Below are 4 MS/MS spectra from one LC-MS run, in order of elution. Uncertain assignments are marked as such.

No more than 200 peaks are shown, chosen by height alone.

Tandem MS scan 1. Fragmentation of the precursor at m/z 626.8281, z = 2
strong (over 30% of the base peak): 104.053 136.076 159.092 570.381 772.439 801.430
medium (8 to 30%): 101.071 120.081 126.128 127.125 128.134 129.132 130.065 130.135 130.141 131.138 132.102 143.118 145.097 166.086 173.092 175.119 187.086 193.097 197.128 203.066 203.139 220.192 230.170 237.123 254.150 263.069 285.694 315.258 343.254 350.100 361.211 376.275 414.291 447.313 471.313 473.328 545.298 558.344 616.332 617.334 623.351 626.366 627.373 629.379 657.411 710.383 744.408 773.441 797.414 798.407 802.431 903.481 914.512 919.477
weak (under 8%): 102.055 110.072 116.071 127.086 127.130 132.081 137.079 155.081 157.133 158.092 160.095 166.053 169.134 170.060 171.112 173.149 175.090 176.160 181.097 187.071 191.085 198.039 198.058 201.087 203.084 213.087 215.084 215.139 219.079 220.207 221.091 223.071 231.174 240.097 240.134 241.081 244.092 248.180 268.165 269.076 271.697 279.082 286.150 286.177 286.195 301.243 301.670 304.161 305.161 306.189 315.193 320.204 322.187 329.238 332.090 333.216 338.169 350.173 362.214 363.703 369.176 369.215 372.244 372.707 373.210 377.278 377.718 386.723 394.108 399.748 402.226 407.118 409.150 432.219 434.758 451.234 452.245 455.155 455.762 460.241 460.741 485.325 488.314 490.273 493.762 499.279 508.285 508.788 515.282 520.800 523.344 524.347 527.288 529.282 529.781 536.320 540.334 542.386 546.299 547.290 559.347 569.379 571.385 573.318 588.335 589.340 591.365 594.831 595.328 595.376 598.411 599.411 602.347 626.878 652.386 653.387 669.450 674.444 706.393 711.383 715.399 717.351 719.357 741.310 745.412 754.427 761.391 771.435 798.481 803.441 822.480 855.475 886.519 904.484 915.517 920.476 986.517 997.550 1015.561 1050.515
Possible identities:
1. [TMT6plex]-IAGVSDM[Oxidation]MAL, probability 60%
2. [TMT6plex]-IAGVSDMM[Oxidation]AL, probability 35%
Neutral mass: 1251.642 Da
Interpreted peaks (first sequence): [(132.102, "y1"), (203.139, "y2"), (343.254, "b1"), (414.291, "b2"), (471.313, "b3"), (570.381, "b4"), (657.411, "b5"), (772.439, "b6"), (919.477, "b7"), (1050.515, "b8"), (754.427, "b6-H2O"), (855.475, "b7-CH4SO"), (986.517, "b8-CH4SO"), (315.258, "a1"), (542.386, "a4"), (594.831, "precursor-CH4SO++"), (332.090, "internal SDM[Oxidation]-H2O"), (350.100, "internal SDM[Oxidation]"), (394.108, "internal DM[Oxidation]M"), (104.053, "imm M"), (230.170, "cleaved tag"), (126.128, "tag reporter"), (127.125, "tag reporter"), (127.130, "tag reporter"), (128.134, "tag reporter"), (129.132, "tag reporter"), (130.135, "tag reporter"), (130.141, "tag reporter"), (131.138, "tag reporter"), (231.174, "cleaved tag isotope"), (571.385, "b4 isotope"), (595.328, "precursor-CH4SO++ isotope"), (773.441, "b6 isotope"), (920.476, "b7 isotope")]

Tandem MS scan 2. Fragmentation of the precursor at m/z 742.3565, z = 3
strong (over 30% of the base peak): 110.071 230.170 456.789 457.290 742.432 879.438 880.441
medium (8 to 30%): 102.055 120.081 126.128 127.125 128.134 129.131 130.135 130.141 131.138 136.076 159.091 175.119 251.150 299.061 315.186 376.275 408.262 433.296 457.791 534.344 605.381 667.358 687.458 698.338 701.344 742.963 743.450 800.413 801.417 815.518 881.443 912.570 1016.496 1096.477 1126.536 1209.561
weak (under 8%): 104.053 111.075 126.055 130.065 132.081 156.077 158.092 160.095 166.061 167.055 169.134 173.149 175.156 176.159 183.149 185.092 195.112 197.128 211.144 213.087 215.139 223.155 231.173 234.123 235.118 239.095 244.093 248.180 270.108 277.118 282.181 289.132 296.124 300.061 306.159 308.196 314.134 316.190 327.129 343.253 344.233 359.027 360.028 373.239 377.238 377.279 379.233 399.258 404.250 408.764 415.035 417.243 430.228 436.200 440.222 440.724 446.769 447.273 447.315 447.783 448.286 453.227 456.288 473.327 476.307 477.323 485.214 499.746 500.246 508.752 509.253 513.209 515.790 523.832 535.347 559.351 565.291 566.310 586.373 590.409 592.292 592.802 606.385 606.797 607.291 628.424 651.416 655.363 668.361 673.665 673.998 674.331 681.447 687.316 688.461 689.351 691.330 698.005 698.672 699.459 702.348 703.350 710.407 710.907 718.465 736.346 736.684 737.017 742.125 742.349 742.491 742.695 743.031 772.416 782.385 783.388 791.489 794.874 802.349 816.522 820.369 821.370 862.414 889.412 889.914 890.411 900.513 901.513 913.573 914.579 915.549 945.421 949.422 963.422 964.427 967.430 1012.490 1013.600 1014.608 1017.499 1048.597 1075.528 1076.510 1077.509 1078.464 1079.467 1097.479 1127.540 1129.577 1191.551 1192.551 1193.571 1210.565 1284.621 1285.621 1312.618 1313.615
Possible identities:
1. [TMT6plex]-W[Dioxidation]NEEFELHPDTIFMR, probability 90%
Formula: C98[13C]4H146N23[15N]O30S | Matched intensity: 44% | Cleavages seen: 13 of 14 | Neutral mass: 2224.048 Da | Stretches of unproven order: N2-E3
Interpreted peaks: [(175.119, "y1"), (306.159, "y2"), (453.227, "y3"), (566.310, "y4"), (667.358, "y5"), (782.385, "y6"), (879.438, "y7"), (440.222, "y7++"), (1016.496, "y8"), (508.752, "y8++"), (1129.577, "y9"), (565.291, "y9++"), (889.412, "y14++"), (691.330, "b3"), (820.369, "b4"), (967.430, "b5"), (1096.477, "b6"), (1209.561, "b7"), (158.092, "y1-NH3"), (289.132, "y2-NH3"), (436.200, "y3-NH3"), (862.414, "y7-NH3"), (499.746, "y8-H2O++"), (802.349, "b4-H2O"), (949.422, "b5-H2O"), (1078.464, "b6-H2O"), (1191.551, "b7-H2O"), (736.346, "precursor-H2O+++"), (296.124, "internal PDT-H2O"), (314.134, "internal PDT"), (102.055, "imm E"), (104.053, "imm M"), (110.071, "imm H"), (120.081, "imm F"), (159.091, "imm W"), (230.170, "cleaved tag"), (126.128, "tag reporter"), (127.125, "tag reporter"), (128.134, "tag reporter"), (129.131, "tag reporter"), (130.135, "tag reporter"), (130.141, "tag reporter"), (131.138, "tag reporter"), (111.075, "imm H isotope"), (160.095, "imm W isotope"), (231.173, "cleaved tag isotope"), (440.724, "y7++ isotope"), (500.246, "y8-H2O++ isotope"), (509.253, "y8++ isotope"), (668.361, "y5 isotope"), (736.684, "precursor-H2O+++ isotope"), (737.017, "precursor-H2O+++ 2nd isotope"), (783.388, "y6 isotope"), (821.370, "b4 isotope"), (880.441, "y7 isotope"), (881.443, "y7 2nd isotope"), (889.914, "y14++ isotope"), (890.411, "y14++ 2nd isotope"), (1017.499, "y8 isotope"), (1079.467, "b6-H2O isotope"), (1097.479, "b6 isotope"), (1192.551, "b7-H2O isotope"), (1210.565, "b7 isotope")]

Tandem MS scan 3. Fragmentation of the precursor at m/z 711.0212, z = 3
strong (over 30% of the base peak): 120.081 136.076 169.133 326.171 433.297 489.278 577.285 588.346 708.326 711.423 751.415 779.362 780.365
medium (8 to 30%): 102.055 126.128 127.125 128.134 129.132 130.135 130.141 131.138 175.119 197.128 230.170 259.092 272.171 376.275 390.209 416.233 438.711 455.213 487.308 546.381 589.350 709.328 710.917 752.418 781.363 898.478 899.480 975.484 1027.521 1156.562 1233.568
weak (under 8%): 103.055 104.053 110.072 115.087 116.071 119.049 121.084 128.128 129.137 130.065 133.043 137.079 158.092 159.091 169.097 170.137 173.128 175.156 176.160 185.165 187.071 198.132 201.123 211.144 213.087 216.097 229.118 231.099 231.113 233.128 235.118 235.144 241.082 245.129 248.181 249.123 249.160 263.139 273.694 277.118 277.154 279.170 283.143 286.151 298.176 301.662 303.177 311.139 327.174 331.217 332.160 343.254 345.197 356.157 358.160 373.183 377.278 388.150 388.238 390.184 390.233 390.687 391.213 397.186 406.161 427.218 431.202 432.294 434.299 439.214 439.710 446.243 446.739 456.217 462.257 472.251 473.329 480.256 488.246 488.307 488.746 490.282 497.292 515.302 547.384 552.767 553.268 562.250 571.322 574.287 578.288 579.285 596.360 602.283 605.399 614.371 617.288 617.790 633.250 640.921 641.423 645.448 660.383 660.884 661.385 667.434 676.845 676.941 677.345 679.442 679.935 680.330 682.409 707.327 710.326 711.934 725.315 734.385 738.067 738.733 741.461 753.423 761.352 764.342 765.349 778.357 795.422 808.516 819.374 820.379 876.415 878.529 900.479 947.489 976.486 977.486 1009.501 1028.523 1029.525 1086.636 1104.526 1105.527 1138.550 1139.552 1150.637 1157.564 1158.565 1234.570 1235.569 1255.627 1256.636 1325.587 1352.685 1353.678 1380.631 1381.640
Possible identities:
1. [TMT6plex]-TMDMAPVEEFYVVSQR, probability 99%
Formula: C91[13C]4H148N21[15N]O29S2 | Matched intensity: 71% | Cleavages seen: 15 of 15 | Neutral mass: 2130.042 Da | Cleavage: one end was not made by the enzyme | Stretches of unproven order: none
Interpreted peaks: [(175.119, "y1"), (303.177, "y2"), (390.209, "y3"), (489.278, "y4"), (588.346, "y5"), (751.415, "y6"), (898.478, "y7"), (1027.521, "y8"), (1156.562, "y9"), (1255.627, "y10"), (1352.685, "y11"), (676.845, "y11++"), (331.217, "b1"), (462.257, "b2"), (577.285, "b3"), (708.326, "b4"), (779.362, "b5"), (876.415, "b6"), (975.484, "b7"), (1104.526, "b8"), (1233.568, "b9"), (1380.631, "b10"), (158.092, "y1-NH3"), (286.151, "y2-NH3"), (373.183, "y3-NH3"), (472.251, "y4-NH3"), (571.322, "y5-NH3"), (734.385, "y6-NH3"), (1009.501, "y8-H2O"), (1138.550, "y9-H2O"), (761.352, "b5-H2O"), (680.330, "a4"), (947.489, "a7"), (169.097, "internal AP"), (169.133, "internal PV-CO"), (197.128, "internal PV"), (201.123, "internal VE-CO"), (216.097, "internal SQ"), (229.118, "internal VE"), (231.099, "internal EE-CO"), (235.144, "internal YV-CO"), (241.082, "internal EE-H2O"), (249.123, "internal EF-CO"), (259.092, "internal EE"), (263.139, "internal YV"), (277.118, "internal EF"), (283.143, "internal FY-CO"), (311.139, "internal FY"), (326.171, "internal PVE"), (358.160, "internal VEE"), (388.150, "internal EEF-H2O"), (406.161, "internal EEF"), (455.213, "internal PVEE"), (602.283, "internal PVEEF"), (765.349, "internal PVEEFY"), (102.055, "imm E"), (104.053, "imm M"), (120.081, "imm F"), (136.076, "imm Y"), (230.170, "cleaved tag"), (126.128, "tag reporter"), (127.125, "tag reporter"), (128.128, "tag reporter"), (128.134, "tag reporter"), (129.132, "tag reporter"), (129.137, "tag reporter"), (130.135, "tag reporter"), (130.141, "tag reporter"), (131.138, "tag reporter"), (121.084, "imm F isotope"), (137.079, "imm Y isotope"), (170.137, "internal PV-CO isotope"), (198.132, "internal PV isotope"), (327.174, "internal PVE isotope"), (391.213, "y3 isotope"), (456.217, "internal PVEE isotope"), (490.282, "y4 isotope"), (578.288, "b3 isotope"), (589.350, "y5 isotope"), (677.345, "y11++ isotope"), (709.328, "b4 isotope"), (710.326, "b4 2nd isotope"), (752.418, "y6 isotope"), (753.423, "y6 2nd isotope"), (780.365, "b5 isotope"), (781.363, "b5 2nd isotope"), (899.480, "y7 isotope"), (900.479, "y7 2nd isotope"), (976.486, "b7 isotope"), (977.486, "b7 2nd isotope"), (1028.523, "y8 isotope"), (1029.525, "y8 2nd isotope"), (1105.527, "b8 isotope"), (1139.552, "y9-H2O isotope"), (1157.564, "y9 isotope"), (1158.565, "y9 2nd isotope"), (1234.570, "b9 isotope"), (1235.569, "b9 2nd isotope"), (1256.636, "y10 isotope"), (1353.678, "y11 isotope"), (1381.640, "b10 isotope")]

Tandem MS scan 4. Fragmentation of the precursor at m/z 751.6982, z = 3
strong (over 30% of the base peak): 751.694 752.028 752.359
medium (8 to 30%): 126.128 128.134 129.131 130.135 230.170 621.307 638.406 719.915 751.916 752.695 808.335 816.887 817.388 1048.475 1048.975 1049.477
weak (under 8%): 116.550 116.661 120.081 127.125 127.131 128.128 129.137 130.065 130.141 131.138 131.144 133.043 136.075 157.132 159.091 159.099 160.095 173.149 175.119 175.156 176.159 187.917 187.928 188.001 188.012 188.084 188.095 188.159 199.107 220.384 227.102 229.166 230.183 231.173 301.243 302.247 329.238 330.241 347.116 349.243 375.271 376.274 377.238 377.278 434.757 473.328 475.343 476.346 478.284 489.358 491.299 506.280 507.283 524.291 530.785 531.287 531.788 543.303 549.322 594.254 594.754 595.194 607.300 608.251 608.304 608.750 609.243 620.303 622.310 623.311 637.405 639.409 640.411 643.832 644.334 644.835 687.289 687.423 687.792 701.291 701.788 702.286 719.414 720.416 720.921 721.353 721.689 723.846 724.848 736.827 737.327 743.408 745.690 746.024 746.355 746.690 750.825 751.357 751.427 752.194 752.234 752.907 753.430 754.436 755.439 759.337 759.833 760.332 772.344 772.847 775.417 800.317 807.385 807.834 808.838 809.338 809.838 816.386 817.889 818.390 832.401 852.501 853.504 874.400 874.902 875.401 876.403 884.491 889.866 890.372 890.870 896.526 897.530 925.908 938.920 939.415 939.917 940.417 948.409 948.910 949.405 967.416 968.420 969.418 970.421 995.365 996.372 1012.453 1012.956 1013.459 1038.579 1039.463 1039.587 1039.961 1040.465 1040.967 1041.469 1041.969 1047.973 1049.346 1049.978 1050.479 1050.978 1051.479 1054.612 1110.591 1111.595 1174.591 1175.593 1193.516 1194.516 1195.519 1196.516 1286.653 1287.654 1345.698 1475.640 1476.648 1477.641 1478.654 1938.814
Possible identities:
1. [TMT6plex]-FEDWC[Carbamidomethyl]PEWVDYVK[TMT6plex] and a sodium ion in place of a proton (+21.982 Da), position not fixed by the fragments, probability 90%
Neutral mass: 2252.073 Da
Interpreted peaks: [(376.274, "y1"), (475.343, "y2"), (638.406, "y3"), (775.417, "y4"), (530.785, "y6++"), (1286.653, "y8"), (643.832, "y8++"), (723.846, "y9++"), (816.887, "y10++"), (874.400, "y11++"), (938.920, "y12++"), (377.238, "b1"), (506.280, "b2"), (621.307, "b3"), (807.385, "b4"), (967.416, "b5"), (1193.516, "b7"), (349.243, "a1"), (478.284, "a2"), (939.415, "a5"), (745.690, "precursor-H2O+++"), (746.024, "precursor-NH3+++"), (751.694, "precursor+++"), (199.107, "internal PE-CO"), (227.102, "internal PE"), (347.116, "internal WC[Carbamidomethyl]"), (120.081, "imm F"), (133.043, "imm C(cam)"), (136.075, "imm Y"), (159.091, "imm W"), (230.170, "cleaved tag"), (126.128, "tag reporter"), (127.125, "tag reporter"), (127.131, "tag reporter"), (128.128, "tag reporter"), (128.134, "tag reporter"), (129.131, "tag reporter"), (129.137, "tag reporter"), (130.135, "tag reporter"), (130.141, "tag reporter"), (131.138, "tag reporter"), (131.144, "tag reporter"), (160.095, "imm W isotope"), (231.173, "cleaved tag isotope"), (377.278, "y1 isotope"), (476.346, "y2 isotope"), (507.283, "b2 isotope"), (531.287, "y6++ isotope"), (531.788, "y6++ 2nd isotope"), (622.310, "b3 isotope"), (623.311, "b3 2nd isotope"), (639.409, "y3 isotope"), (640.411, "y3 2nd isotope"), (644.334, "y8++ isotope"), (644.835, "y8++ 2nd isotope"), (746.355, "precursor-NH3+++ isotope"), (746.690, "precursor-NH3+++ 2nd isotope"), (752.028, "precursor+++ isotope"), (752.359, "precursor+++ 2nd isotope"), (752.695, "precursor+++ 3rd isotope"), (817.388, "y10++ isotope"), (817.889, "y10++ 2nd isotope"), (818.390, "y10++ 3rd isotope"), (874.902, "y11++ isotope"), (875.401, "y11++ 2nd isotope"), (940.417, "a5 isotope"), (968.420, "b5 isotope"), (969.418, "b5 2nd isotope"), (970.421, "b5 3rd isotope"), (1194.516, "b7 isotope"), (1195.519, "b7 2nd isotope"), (1196.516, "b7 3rd isotope"), (1287.654, "y8 isotope")]

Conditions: The sample originates from Oceanidesulfovibrio marinus. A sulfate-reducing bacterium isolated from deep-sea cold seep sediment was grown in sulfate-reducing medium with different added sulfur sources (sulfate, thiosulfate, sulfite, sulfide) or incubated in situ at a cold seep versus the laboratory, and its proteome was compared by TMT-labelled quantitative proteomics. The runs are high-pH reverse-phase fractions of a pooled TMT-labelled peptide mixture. Recorded for this sample: run type: fraction series; strain: CS1; material: cells. Cleavage enzyme: trypsin. Mass spectrometer Q Exactive Plus, fragmentation HCD.